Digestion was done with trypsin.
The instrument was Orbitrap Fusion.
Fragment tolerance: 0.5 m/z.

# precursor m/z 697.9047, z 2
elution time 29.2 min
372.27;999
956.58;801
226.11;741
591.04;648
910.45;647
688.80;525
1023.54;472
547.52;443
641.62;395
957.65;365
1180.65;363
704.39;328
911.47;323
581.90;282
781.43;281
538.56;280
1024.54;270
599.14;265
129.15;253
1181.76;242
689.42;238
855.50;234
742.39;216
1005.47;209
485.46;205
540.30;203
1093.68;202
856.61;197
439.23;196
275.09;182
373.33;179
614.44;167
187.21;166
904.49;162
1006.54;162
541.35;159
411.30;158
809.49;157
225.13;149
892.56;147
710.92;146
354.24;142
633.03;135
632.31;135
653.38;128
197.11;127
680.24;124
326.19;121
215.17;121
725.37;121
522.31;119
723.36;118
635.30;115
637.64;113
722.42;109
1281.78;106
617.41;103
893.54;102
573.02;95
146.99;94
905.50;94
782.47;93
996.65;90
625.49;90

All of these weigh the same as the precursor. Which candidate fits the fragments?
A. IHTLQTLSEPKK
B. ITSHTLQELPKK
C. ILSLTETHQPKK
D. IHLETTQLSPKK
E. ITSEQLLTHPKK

Pick B, ITSHTLQELPKK. Matched b and y ions stand at 8 for A, 21 for B, 8 for C, 7 for D and 12 for E.

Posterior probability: 0.99
Annotation: 146.99 is y1; 275.09 is y2; 372.27 is y3; 485.46 is y4; 614.44 is y5; 742.39 is y6; 855.50 is y7; 956.58 is y8; 1093.68 is y9; 547.52 is y9^2; 1180.65 is y10; 591.04 is y10^2; 1281.78 is y11; 641.62 is y11^2; 215.17 is b2; 439.23 is b4; 540.30 is b5; 653.38 is b6; 781.43 is b7; 910.45 is b8; 1023.54 is b9; 354.24 is y3-18; 725.37 is y6-17; 197.11 is b2-18; 522.31 is b5-18; 635.30 is b6-18; 1005.47 is b9-18; 187.21 is a2; 411.30 is a4; 688.80 is parent-18^2; 373.33 is y3+i; 782.47 is b7+i; 911.47 is b8+i; 957.65 is y8+i; 1024.54 is b9+i; 1181.76 is y10+i